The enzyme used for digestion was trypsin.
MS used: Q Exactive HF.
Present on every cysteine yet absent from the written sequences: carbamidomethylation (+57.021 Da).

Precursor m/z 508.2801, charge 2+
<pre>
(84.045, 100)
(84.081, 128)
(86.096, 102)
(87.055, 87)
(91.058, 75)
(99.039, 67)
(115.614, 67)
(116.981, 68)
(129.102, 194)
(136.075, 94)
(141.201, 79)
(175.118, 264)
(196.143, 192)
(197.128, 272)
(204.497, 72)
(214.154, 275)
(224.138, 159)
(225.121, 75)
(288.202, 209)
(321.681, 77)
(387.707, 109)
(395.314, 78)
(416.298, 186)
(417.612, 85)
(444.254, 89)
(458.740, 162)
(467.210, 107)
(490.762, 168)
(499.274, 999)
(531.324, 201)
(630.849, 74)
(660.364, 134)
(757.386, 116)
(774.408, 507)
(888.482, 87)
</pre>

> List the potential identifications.
1) QLNEDKIR | 99%

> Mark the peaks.
175.118 y1, 288.202 y2, 416.298 y3, 531.324 y4, 660.364 y5, 774.408 y6, 387.707 y6^2, 444.254 y7^2, 321.681 y5-H2O^2, 757.386 y6-NH3, 224.138 b2-H2O, 225.121 b2-NH3, 214.154 a2, 499.274 precursor-H2O^2, 84.045 Imm-E-H2O, 84.081 Imm-K-NH3, 86.096 Imm-L/I, 87.055 Imm-N